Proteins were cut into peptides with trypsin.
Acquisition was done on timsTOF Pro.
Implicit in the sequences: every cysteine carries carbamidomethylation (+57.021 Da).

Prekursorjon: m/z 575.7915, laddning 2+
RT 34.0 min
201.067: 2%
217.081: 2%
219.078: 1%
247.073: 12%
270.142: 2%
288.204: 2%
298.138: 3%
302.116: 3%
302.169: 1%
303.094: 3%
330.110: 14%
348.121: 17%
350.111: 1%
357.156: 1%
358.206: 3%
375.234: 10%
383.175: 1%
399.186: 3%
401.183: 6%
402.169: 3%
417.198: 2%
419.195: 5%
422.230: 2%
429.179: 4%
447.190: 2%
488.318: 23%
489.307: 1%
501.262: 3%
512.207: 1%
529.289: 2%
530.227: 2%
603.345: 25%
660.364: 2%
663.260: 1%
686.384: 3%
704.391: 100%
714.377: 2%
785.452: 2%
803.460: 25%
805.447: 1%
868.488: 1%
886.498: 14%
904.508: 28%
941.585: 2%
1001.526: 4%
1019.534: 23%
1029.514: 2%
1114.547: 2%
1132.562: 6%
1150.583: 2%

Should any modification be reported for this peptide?
No.

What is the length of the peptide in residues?
10 residues in total.

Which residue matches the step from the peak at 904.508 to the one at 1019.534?
It works out to 115.026, which fits aspartate (D) (residue mass 115.027).

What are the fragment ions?
y2 (288.204) | y3 (375.234) | y4 (488.318) | y5 (603.345) | y6 (704.391) | y7 (803.460) | y8 (904.508) | y9 (1019.534) | b2 (247.073) | b3 (348.121) | b4 (447.190) | b6 (663.260) | y3-NH3 (358.206) | y6-H2O (686.384) | y7-H2O (785.452) | y8-H2O (886.498) | y9-H2O (1001.526) | y9-H2O++ (501.262) | b3-H2O (330.110) | b4-H2O (429.179) | b5-H2O (530.227) | a2 (219.078) | a4 (419.195) | int(DT) (217.081) | int(TVT) (302.169) | int(DTVT) (417.198)

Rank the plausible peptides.
- MDTVTDLSLR (prob. 99%)

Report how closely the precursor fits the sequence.
The expected m/z is 575.7923, making the error -1.3 ppm.

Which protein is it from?
Probable acyl carrier protein CCNA_01221 (CCNA_01221, A0A0H3C7L7), residues 4 to 13.

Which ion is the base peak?
mz=704.391; ion=y6; description=the last 6 residues (TDLSLR), charge 1+